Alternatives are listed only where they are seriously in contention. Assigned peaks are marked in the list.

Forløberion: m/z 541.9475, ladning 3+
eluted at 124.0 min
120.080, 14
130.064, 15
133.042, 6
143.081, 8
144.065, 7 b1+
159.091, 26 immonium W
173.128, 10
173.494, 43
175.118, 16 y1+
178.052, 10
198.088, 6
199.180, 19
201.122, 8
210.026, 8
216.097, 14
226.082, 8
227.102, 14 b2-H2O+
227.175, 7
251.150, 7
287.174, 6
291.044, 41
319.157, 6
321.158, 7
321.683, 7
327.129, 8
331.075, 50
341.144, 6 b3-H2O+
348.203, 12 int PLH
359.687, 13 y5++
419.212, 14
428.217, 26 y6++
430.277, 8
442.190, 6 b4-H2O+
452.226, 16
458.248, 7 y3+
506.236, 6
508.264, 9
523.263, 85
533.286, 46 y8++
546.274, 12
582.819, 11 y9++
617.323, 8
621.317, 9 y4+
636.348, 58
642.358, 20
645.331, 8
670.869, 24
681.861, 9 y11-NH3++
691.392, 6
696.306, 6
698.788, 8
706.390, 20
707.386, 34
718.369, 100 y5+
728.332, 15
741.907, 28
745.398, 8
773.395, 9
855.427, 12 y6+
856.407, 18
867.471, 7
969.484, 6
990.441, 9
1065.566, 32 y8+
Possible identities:
1. [Acetyl]-TTNTVPLHPYWPR (firm)
Mods: acetylation on the N-terminus | Chemical formula: C76H110N20O20 | Calculated mass: 1622.8205 Da | Error: +0.1 ppm | Source protein: 3-beta-hydroxysteroid-Delta(8),Delta(7)-isomerase (Ebp, P70245) | Measured neutral mass: 1622.821 Da
Probable co-eluting peptide: NPEFTSGWAIANYR [z=3] - 452.23 (y3+), 523.26 (y4+), 636.35 (y5+), 707.39 (y6+)

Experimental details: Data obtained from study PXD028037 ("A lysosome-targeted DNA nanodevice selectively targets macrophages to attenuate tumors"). The analysed material came from Mus musculus. The digest was prepared with trypsin. The peptide ions were fragmented by HCD; the mass spectrometer was Orbitrap Fusion Lumos.